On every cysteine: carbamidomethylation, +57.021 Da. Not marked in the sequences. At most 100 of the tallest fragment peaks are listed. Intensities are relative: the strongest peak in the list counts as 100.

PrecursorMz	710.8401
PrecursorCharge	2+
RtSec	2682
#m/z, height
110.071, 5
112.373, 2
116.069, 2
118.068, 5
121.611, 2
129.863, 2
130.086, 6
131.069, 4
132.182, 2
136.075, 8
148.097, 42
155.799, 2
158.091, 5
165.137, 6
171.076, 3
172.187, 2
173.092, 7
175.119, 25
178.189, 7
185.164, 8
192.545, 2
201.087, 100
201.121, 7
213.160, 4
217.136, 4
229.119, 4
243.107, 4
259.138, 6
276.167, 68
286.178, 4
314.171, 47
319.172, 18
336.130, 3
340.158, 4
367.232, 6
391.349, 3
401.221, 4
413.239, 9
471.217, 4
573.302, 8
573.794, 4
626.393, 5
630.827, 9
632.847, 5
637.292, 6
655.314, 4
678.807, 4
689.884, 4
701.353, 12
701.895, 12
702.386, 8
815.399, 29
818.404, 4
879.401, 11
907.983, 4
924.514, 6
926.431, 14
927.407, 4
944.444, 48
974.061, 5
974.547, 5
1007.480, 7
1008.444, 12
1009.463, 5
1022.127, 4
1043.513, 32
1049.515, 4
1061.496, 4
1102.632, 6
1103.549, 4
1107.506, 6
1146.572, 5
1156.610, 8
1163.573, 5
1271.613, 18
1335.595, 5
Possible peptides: unassigned

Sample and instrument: Taxonomy: Mus musculus. Recorded for this sample: strain: C57BL/6; material: primary cortical neurons (embryonic, 7 days in vitro); medium: neurobasal medium with B27; extract: N-terminal peptide enrichment (TAILS); fraction: fraction 1. The digesting enzyme was trypsin. Recorded with HCD fragmentation (instrument: LTQ Orbitrap).